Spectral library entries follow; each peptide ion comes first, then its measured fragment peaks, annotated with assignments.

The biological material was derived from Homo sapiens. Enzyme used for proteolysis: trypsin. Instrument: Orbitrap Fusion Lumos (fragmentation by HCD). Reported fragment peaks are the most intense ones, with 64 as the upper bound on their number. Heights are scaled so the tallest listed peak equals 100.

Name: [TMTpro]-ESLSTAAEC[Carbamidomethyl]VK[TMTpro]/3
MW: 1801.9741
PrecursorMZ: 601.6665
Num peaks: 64
143.082 3 int(AA)
153.066 3
171.076 3
173.092 4 int(TA)
178.405 9
178.411 10
199.071 3
201.087 7 int(AE)
230.170 5
232.111 9
249.098 3
270.108 5
272.070 5 int(EC[Carbamidomethyl]-H2O)
290.080 4 int(EC[Carbamidomethyl])
302.685 3
303.693 3
305.214 4 tag ion
308.685 7
317.690 4
352.201 7
355.713 4 y3^2
361.117 3 int(AEC[Carbamidomethyl])
361.206 3
366.715 6
393.720 36
402.233 5
402.725 19
415.241 5
429.238 7
434.257 7 b1
436.744 5
438.244 33
447.249 6
450.318 5
451.320 100 y1
464.756 3
475.320 7
482.768 3
503.279 6 b2-H2O
521.289 19 b2
550.389 41 y2
604.363 8
606.379 3 a3
614.384 17
616.363 3 b3-H2O
634.374 21 b3
703.395 16 b4-H2O
710.419 31 y3
713.452 4
721.406 14 b4
732.422 6
778.427 2
786.432 3
803.456 6
804.443 26 b5-H2O
821.452 5 y4-H2O
822.453 19 b5
839.462 15 y4
875.480 8 b6-H2O
893.490 22 b6
910.499 8 y5
964.527 15 b7
1093.569 13 b8
1162.590 6
Confidence: 99%